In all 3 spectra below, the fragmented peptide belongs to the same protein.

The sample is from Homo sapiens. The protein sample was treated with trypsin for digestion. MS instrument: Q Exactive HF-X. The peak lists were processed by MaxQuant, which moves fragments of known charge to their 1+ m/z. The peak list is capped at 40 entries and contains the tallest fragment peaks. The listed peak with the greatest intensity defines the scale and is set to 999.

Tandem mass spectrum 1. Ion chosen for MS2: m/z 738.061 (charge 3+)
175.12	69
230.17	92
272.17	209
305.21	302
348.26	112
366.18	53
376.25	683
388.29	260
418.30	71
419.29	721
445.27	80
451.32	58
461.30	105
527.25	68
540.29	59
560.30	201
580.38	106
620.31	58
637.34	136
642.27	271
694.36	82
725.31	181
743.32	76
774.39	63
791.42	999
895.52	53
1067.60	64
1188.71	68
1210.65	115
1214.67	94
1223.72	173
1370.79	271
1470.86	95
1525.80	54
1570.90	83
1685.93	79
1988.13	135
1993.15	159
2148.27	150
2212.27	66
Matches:
#1 [TMTpro]-AC[Trioxidation]DTVFK[TMTpro]PGPPGNPR (0.90)
Peak identities: y(1) 175.12 | y(2) 272.17 | tag ion 305.21 | a(1) 348.26 | int. PPGN 366.18 | b(1) 376.25 | b(2) 527.25 | y(5) 540.29 | int. FK[TMTpro] 580.38 | y(6)-NH3 620.31 | y(6) 637.34 | b(3) 642.27 | y(7) 694.36 | b(4)-H2O 725.31 | b(4) 743.32 | y(8)-NH3 774.39 | y(8) 791.42 | y(9) 1223.72 | y(10) 1370.79 | y(12) 1570.90 | y(13) 1685.93

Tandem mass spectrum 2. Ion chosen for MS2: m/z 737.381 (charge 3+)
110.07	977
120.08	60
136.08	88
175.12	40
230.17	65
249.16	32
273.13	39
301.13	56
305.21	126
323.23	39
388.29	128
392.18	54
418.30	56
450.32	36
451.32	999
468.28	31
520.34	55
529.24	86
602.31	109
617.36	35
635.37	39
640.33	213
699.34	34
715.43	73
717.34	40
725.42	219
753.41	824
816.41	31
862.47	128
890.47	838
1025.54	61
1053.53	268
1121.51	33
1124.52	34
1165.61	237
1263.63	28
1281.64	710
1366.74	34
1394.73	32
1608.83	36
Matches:
#1 [TMTpro]-YDGIHYLDIVDC[Trioxidation]K[TMTpro] (0.90)
Peak identities: H immonium 110.07 | Y immonium 136.08 | int. HY-CO 273.13 | int. HY 301.13 | tag ion 305.21 | int. YLD 392.18 | y(1) 451.32 | b(1) 468.28 | int. HYLD 529.24 | y(2) 602.31 | b(3) 640.33 | y(3) 717.34 | a(4) 725.42 | b(4) 753.41 | y(4) 816.41 | a(5) 862.47 | b(5) 890.47 | a(6) 1025.54 | b(6) 1053.53 | b(8)-H2O 1263.63 | b(8) 1281.64 | a(9) 1366.74 | b(9) 1394.73 | b(11) 1608.83

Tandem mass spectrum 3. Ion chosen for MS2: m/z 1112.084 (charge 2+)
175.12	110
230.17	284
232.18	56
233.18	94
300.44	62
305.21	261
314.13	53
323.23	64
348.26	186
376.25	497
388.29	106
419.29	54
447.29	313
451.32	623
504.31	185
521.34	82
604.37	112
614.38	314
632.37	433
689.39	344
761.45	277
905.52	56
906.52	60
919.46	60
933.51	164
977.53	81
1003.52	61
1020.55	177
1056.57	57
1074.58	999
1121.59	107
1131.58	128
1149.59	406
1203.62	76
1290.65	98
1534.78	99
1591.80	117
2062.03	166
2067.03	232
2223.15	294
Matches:
#1 [TMTpro]-AAGQGPFSEPSEFYK[TMTpro] (0.99)
Peak identities: tag ion 305.21 | int. SEP 314.13 | a(1) 348.26 | b(1) 376.25 | a(2) 419.29 | b(2) 447.29 | y(1) 451.32 | b(3) 504.31 | a(4) 604.37 | y(2) 614.38 | b(4) 632.37 | b(5) 689.39 | y(3) 761.45 | a(7) 905.52 | a(7) isotope 906.52 | b(7) 933.51 | y(5) 977.53 | b(8)-NH3 1003.52 | b(8) 1020.55 | y(6)-H2O 1056.57 | y(6) 1074.58 | a(9) 1121.59 | b(9)-H2O 1131.58 | b(9) 1149.59 | y(7) 1203.62 | y(8) 1290.65 | y(10) 1534.78 | y(11) 1591.80 | prec 2223.15

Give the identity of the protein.
Titin (TTN, Q8WZ42).